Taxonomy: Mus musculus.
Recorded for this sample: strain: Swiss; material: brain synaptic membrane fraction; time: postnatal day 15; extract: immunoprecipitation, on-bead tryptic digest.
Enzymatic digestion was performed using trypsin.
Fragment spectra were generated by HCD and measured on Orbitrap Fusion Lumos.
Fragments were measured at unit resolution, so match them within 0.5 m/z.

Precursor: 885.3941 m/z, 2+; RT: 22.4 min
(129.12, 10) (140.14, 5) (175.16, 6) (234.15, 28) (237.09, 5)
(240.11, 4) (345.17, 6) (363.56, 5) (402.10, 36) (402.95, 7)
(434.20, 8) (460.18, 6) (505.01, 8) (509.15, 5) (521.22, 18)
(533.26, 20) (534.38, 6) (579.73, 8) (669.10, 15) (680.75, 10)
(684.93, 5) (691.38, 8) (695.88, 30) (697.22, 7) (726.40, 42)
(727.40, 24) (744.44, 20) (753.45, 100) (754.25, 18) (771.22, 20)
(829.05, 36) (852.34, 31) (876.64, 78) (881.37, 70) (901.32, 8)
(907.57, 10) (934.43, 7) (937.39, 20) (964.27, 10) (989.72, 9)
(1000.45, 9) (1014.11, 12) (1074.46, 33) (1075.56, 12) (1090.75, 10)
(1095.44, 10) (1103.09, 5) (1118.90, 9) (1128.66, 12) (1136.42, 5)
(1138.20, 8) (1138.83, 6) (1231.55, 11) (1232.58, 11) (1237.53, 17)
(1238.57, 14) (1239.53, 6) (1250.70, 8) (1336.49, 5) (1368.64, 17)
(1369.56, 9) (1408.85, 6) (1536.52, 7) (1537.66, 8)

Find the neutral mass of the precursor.
Computed: 1768.774 Da. Method: (m/z − 1.00728) × 2.

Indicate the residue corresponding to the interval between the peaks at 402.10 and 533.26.
Difference 131.16, in line with methionine (M) (residue mass 131.04).

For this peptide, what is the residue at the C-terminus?
Lysine [K].

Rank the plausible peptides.
TYHMYHSESISAESK
Chance of being right: 0.99
Lower-ranked matches: none found

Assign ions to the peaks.
y1-H2O 129.12
y2 234.15
a2 237.09
y3-H2O 345.17
b3 402.10
b3+i 402.95
y4 434.20
y9-H2O²⁺ 460.18
y5 521.22
b4 533.26
b4+i 534.38
y12²⁺ 684.93
y13-H2O²⁺ 744.44
y13²⁺ 753.45
precursor-H2O²⁺ 876.64
y9 937.39
y10 1074.46
y10+i 1075.56
b9 1136.42
b10-H2O 1231.55
y11 1237.53
y11+i 1238.57
b11 1336.49
y12 1368.64
y12+i 1369.56
b13 1536.52
b13+i 1537.66

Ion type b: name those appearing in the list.
b3, b4, b9, b11 and b13.

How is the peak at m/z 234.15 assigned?
The ion at m/z 234.15 is y2, corresponding to the last 2 residues (SK), charge 1+.

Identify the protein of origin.
SLIT-ROBO Rho GTPase-activating protein 1 (Srgap1, Q91Z69), residues 167 to 181.